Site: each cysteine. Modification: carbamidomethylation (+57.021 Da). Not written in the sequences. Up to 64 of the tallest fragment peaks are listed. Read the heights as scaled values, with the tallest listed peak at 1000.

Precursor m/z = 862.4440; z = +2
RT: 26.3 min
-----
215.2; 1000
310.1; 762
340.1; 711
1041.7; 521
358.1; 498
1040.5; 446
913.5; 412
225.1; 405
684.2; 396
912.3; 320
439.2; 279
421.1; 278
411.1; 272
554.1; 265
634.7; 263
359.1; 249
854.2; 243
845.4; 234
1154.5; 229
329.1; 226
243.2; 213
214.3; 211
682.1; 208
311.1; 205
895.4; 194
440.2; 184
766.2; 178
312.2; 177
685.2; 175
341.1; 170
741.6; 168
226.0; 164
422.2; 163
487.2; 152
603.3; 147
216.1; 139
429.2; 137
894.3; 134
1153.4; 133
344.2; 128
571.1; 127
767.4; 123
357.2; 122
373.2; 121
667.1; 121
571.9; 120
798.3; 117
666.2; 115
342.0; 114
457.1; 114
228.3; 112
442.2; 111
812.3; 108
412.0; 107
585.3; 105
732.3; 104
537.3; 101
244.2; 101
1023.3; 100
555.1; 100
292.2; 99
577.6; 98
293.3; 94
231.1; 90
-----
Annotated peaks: y2 +YK at 310.1, y5 +KDE at 682.1, y7 +TE at 912.3, y8 +K at 1040.5, y9 +I at 1153.4, y12²⁺ +DVN at 741.6, b2 +EL at 243.2, b3 +D at 358.1, b4 +V at 457.1, b5 +N at 571.1, b6 +I at 684.2, b7 +K at 812.3, b8 +T at 913.5, y3-H2O at 421.1, y7-H2O at 894.3, b2-H2O at 225.1, b3-H2O at 340.1, b6-H2O at 666.2, a2 at 215.2, a4 at 429.2, y3 or b4-H2O at 439.2, y4 or b5-NH3 at 554.1, b8-H2O or y7-NH3 at 895.4, b6 isotope at 685.2
Best hit: ELDVNIKTEKDEYK (high)
PTMs: none; Formula: C75H122N18O28; Calculated monoisotopic mass: 1722.8676 Da; Precursor mass error: +3.4 ppm; Protein match: Swarming motility protein SwrC (swrC, O31501); Protein's organism: Bacillus subtilis; Measured neutral mass: 1722.873 Da

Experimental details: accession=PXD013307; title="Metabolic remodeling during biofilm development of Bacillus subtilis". Sample source (organism): Bacillus subtilis subsp. subtilis NCIB 3610 = ATCC 6051 = DSM 10. The digestion used trypsin. Frag. method: HCD. Fragment tolerance: 0.5 m/z.